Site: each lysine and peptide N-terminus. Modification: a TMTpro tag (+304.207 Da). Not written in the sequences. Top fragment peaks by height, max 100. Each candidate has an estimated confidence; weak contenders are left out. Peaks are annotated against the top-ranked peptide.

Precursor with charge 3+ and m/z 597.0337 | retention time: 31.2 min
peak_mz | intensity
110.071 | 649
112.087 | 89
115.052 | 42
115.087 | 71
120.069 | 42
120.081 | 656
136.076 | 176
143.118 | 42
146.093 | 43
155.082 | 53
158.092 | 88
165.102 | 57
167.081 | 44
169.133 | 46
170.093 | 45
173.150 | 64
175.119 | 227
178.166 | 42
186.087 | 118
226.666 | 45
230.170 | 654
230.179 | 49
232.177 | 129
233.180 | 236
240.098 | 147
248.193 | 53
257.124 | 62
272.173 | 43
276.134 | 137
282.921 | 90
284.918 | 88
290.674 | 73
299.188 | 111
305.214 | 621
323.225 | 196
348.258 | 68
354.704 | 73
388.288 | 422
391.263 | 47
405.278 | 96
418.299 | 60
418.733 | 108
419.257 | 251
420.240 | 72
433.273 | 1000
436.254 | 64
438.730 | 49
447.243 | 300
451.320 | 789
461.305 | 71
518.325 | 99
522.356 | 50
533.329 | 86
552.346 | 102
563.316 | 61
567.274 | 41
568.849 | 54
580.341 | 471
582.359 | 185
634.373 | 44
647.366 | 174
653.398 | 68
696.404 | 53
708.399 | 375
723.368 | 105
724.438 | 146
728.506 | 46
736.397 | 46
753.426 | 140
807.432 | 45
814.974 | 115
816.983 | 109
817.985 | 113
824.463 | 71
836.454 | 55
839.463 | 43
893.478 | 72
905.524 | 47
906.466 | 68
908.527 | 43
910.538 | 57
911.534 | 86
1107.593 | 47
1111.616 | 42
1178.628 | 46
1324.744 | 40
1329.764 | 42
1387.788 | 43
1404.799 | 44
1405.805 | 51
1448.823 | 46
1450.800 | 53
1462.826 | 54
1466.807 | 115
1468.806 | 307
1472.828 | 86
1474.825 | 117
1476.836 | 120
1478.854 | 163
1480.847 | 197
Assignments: 305.214: tag ion, 391.263: a1, 419.257: b1, 451.320: y1, 518.325: b2, 522.356: y2, 533.329: b4^2, 568.849: b5^2, 634.373: b6^2, 653.398: y3, 724.438: y4, 839.463: y5
Candidate peptides:
* NVKDAMAK: 90%
Modified residues: only the fixed ones; Calculated mass: 1788.0749 Da; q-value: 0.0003; From protein: Reticulon-4 (RTN4, Q9NQC3); Location: 1172-1179; Protein's organism: Homo sapiens; Measured neutral mass: 1788.079 Da

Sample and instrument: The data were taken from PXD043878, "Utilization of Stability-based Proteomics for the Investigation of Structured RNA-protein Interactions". Sample source (organism): Homo sapiens. Sample conditions: strain: LNCaP; material: nuclear lysate. Digestion enzyme: trypsin. The mass spectrometer used was Orbitrap Exploris 480, with HCD as the fragmentation method.